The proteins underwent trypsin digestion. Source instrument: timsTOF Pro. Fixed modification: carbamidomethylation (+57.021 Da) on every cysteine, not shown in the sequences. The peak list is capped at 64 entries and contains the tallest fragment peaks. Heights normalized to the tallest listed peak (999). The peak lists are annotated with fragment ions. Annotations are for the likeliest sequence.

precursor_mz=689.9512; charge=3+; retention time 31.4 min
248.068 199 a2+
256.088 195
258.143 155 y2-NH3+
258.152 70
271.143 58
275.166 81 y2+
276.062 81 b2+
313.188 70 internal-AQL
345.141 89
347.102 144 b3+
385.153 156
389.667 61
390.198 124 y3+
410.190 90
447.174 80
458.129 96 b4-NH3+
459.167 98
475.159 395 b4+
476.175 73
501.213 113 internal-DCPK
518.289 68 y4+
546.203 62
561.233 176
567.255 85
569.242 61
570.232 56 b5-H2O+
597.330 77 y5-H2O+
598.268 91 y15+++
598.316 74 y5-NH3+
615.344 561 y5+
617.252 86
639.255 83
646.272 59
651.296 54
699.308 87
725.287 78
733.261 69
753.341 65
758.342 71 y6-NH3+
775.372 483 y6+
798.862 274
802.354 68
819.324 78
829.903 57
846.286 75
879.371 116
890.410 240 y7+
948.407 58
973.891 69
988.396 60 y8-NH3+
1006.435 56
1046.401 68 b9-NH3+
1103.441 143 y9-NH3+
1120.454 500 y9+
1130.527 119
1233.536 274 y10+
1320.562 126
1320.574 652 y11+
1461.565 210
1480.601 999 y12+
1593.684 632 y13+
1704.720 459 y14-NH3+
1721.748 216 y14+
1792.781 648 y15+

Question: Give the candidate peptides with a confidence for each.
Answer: DCAQLCSLDDDCPKDQK
Match confidence: 99%